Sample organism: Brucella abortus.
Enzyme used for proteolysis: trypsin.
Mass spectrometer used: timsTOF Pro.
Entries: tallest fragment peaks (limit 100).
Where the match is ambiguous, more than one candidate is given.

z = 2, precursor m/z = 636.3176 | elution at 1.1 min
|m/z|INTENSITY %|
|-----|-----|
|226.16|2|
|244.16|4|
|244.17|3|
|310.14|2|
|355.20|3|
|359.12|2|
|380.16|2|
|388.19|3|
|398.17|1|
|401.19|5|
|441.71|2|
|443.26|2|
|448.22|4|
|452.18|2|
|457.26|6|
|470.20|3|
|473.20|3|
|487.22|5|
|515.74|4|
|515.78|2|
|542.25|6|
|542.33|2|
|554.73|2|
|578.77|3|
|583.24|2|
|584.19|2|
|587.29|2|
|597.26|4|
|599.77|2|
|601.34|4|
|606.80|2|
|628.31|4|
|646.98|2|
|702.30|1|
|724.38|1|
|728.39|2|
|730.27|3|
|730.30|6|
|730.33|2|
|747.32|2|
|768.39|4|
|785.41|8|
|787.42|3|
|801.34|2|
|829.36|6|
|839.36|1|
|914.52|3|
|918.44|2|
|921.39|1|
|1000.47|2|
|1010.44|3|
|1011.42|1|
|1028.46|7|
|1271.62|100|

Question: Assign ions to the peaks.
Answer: 244.16 is y2; 443.26 is y4; 542.33 is y5; 728.39 is y7; 785.41 is y8; 457.26 is y9²⁺; 359.12 is b4; 487.22 is b5; 730.30 is b8; 829.36 is b9; 1028.46 is b11; 355.20 is y3-NH3; 768.39 is y8-NH3; 583.24 is b7-H2O; 441.71 is b10-H2O²⁺; 1010.44 is b11-H2O; 1011.42 is b11-NH3; 702.30 is a8; 1000.47 is a11; 1271.62 is p

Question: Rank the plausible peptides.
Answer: AGDDKGGEVAQPK - 99%

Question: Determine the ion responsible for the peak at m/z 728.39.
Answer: That peak, m/z 728.39, is y7: the last 7 residues (GEVAQPK), charge 1+.

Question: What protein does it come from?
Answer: ABC transporter, ATP-binding protein (BruAb1_1738, Q57BC8), residues 511 to 523.

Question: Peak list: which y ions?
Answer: y2, y4, y5, y7, y8 and y9.

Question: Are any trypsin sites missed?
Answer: 1: after K5.